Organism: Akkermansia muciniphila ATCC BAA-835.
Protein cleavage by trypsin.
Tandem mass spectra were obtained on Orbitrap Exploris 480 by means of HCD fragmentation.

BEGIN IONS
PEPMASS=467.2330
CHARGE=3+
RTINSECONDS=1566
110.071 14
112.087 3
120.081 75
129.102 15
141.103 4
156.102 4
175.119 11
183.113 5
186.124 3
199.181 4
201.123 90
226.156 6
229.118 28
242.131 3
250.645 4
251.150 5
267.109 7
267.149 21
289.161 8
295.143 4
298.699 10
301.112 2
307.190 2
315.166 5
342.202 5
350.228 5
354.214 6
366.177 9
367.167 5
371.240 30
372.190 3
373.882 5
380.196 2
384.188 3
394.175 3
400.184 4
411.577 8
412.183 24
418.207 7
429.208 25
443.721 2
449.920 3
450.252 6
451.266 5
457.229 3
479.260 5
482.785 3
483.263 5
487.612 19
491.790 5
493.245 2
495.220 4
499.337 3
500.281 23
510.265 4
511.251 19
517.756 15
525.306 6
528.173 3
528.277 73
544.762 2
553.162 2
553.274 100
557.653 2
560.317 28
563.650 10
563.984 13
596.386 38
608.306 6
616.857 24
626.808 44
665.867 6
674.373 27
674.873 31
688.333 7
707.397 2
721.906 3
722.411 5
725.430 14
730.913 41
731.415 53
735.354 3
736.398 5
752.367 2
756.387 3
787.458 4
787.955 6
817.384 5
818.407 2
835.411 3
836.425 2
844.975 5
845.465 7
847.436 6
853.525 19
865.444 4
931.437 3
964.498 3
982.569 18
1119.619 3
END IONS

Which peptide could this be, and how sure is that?
FFAMTRLDENR
Confidence: firm, 99%

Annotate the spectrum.
112.087,Imm-R-NH3
120.081,Imm-F
175.119,y1
267.149,a2
289.161,y2
295.143,b2
366.177,b3
418.207,y3
443.721,y7-NH3²⁺
517.756,y8²⁺
544.762,y9-NH3²⁺
553.274,y9²⁺
626.808,y10²⁺
Likely also present: KGENVIDILDLHEKEPKPVR/5 at m/z 466.66, with b2 186.124, b3 315.166, y3 371.240, b4 429.208, y4 499.337, b5 528.277, y5 596.386, y6 725.430, b7 756.387, y7 853.525, y8 982.569, y9 1119.619